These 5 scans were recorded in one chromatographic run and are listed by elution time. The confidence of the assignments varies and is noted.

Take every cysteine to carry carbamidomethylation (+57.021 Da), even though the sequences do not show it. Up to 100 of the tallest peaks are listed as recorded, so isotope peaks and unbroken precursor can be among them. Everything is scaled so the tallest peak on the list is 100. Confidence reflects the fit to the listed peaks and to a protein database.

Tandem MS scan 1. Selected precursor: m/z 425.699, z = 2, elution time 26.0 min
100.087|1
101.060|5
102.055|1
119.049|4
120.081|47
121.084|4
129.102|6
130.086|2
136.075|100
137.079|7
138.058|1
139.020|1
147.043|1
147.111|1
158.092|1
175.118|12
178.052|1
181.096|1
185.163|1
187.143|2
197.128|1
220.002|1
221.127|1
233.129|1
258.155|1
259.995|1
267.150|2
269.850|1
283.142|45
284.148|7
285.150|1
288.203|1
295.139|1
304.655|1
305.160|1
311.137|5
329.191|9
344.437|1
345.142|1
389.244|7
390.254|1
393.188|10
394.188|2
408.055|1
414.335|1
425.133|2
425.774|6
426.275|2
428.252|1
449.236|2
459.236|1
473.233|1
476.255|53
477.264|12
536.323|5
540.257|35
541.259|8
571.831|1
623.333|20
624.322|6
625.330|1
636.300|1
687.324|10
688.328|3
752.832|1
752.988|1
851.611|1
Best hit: unidentified
Measured neutral mass: 849.383 Da

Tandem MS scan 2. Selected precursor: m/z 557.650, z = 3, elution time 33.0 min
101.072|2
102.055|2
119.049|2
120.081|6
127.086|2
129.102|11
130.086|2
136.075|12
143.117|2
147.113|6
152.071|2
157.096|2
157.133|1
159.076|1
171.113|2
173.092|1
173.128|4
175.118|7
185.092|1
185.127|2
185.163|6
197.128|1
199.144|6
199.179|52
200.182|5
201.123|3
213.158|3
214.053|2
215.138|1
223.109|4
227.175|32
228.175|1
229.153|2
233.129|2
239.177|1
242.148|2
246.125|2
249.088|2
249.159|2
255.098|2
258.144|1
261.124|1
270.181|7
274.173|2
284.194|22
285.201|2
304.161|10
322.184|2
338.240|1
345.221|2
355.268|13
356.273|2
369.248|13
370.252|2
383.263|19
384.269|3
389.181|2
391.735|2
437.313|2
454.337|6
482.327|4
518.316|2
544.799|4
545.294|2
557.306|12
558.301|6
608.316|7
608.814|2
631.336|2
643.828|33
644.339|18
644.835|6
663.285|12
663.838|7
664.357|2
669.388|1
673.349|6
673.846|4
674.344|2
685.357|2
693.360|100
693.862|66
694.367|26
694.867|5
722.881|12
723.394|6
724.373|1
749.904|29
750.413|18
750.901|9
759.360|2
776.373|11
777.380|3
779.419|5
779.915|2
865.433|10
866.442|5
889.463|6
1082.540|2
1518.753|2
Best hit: unknown
Measured neutral mass: 1669.928 Da

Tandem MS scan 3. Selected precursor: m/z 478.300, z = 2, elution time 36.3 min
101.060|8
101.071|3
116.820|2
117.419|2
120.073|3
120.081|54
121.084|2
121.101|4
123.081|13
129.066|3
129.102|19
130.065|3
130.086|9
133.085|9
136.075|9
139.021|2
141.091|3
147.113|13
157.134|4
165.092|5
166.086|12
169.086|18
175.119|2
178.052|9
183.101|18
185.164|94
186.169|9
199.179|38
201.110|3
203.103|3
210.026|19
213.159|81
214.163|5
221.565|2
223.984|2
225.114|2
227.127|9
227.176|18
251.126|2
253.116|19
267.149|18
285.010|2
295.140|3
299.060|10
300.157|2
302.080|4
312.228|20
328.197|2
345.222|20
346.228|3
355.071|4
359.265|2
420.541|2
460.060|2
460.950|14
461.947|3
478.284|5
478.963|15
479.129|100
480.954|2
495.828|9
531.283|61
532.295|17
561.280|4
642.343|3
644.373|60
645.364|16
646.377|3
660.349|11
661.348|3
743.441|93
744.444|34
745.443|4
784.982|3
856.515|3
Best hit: no reliable match
Measured neutral mass: 954.585 Da

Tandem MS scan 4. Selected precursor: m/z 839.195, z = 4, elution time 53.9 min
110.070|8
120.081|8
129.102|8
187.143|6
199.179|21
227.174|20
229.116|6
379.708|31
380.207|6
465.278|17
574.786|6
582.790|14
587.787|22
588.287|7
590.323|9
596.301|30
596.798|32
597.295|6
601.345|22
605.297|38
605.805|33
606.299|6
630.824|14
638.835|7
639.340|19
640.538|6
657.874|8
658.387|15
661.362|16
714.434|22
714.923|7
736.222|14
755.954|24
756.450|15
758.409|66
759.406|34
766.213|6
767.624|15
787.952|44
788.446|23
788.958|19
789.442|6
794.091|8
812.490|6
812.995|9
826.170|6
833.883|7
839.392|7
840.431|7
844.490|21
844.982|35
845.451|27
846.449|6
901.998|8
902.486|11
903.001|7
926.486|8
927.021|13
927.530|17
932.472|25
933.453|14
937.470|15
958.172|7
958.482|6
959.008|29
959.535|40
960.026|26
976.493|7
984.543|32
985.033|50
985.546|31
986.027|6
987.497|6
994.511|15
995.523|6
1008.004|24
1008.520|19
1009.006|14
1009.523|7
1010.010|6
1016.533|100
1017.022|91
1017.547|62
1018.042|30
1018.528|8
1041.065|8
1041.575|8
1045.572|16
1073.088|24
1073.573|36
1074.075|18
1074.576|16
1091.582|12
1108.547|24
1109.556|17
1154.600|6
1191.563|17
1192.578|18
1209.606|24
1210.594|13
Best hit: no reliable match
Measured neutral mass: 3352.751 Da

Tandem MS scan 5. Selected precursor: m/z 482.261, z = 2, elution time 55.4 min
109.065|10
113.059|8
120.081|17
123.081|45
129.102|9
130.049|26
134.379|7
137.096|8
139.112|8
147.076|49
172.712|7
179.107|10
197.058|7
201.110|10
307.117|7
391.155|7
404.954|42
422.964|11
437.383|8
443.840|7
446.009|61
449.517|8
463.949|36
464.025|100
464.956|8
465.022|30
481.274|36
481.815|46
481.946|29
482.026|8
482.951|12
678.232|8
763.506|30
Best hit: no peptide assigned
Measured neutral mass: 962.507 Da

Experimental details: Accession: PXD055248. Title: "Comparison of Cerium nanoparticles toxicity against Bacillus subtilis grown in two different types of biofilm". Source species: Bacillus subtilis. The study compares the proteome of Bacillus subtilis grown in two biofilm modes, pellicle biofilm and swarming, and the bacterial response to cerium oxide and SiO2 nanoparticles at high and low concentrations in each mode. Shotgun proteomics was used to find differences linked to growth mode, such as sporulation, and to nanoparticle exposure, such as iron homeostasis. Digest: trypsin. MS instrument: Q Exactive.